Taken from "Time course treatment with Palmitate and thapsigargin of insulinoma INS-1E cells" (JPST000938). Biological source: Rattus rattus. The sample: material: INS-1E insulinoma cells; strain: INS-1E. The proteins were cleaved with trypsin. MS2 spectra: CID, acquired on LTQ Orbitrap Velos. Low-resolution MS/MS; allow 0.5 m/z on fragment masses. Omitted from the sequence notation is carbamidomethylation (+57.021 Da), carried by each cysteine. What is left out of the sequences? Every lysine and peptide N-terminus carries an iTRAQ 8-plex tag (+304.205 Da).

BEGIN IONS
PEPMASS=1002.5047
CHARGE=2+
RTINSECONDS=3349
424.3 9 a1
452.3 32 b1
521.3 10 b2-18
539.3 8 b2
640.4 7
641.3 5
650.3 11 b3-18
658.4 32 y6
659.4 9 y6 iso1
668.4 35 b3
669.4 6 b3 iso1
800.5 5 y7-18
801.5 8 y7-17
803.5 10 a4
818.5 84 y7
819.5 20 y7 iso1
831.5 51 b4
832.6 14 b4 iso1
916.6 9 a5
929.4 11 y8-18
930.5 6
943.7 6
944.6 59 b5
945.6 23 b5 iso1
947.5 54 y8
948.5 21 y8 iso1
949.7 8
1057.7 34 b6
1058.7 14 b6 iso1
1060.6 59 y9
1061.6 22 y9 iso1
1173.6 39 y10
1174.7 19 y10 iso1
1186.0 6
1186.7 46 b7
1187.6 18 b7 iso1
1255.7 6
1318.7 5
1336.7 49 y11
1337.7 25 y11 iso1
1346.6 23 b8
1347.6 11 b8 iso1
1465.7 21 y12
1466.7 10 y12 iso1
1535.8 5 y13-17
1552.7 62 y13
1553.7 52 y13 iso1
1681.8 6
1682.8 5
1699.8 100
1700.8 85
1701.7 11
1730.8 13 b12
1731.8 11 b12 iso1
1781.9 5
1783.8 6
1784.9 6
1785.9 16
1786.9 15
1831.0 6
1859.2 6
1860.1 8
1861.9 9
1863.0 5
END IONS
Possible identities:
- FSEYLLECPSAEVR: high
Theoretical neutral mass: 2002.9977 Da
Intensity explained: 76%
Backbone bonds with an ion: 9 of 13
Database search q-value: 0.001
Stretches of unproven order: P9-E12, V13-R14